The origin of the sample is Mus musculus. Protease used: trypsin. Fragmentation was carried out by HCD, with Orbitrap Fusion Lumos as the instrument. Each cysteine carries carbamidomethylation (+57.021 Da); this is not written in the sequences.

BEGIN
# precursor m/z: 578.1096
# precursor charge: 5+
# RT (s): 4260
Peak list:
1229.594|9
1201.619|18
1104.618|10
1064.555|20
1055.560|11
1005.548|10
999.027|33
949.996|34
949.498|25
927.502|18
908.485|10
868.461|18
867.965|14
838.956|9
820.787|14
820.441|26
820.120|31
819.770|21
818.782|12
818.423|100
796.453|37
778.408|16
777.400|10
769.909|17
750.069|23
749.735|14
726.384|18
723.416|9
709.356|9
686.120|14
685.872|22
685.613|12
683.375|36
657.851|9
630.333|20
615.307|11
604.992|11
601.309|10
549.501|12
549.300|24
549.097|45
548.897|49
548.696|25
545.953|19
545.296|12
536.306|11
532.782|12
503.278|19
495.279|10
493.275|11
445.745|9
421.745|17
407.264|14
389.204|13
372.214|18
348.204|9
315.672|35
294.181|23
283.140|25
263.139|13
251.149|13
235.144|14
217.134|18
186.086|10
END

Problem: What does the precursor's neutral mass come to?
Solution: (m/z − 1.00728) × 5 = 2885.512 Da.

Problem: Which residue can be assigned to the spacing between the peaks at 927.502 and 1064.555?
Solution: Spacing 137.053 -> histidine (H), residue mass 137.059.

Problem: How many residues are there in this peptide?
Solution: 24 residues in total.

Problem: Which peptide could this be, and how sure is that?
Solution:
1) FPGQPIHIVYVPSHLHHMLFELFK 99%

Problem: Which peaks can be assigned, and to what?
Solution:
mz,ion
186.09,internal GQ
217.13,a2
235.14,internal VY-CO
251.15,internal IH
263.14,internal VY
283.14,internal PGQ
294.18,y2
348.20,internal PIH
389.20,b7++
407.26,y3
445.75,b8++
493.28,internal PGQPI
495.28,b9++
532.78,y8++
536.31,y4
545.95,y13+++
548.70,y23^5
548.90,y23^5 isotope
549.10,y23^5 2nd isotope
549.30,y23^5 3rd isotope
601.31,y9++
630.33,internal PGQPIH
657.85,y10++
683.38,y5
709.36,internal PSHLHH
723.42,internal PIHIVY
726.38,y11++
749.74,y18+++
750.07,y18+++ isotope
769.91,y12++
777.40,b7
778.41,b14-NH3++
796.45,y6
818.42,y13++
819.77,y20+++
867.97,y14++
868.46,y14++ isotope
927.50,y7
949.50,y15++
950.00,y15++ isotope
999.03,y16++
1055.56,y17++
1064.56,y8
1201.62,y9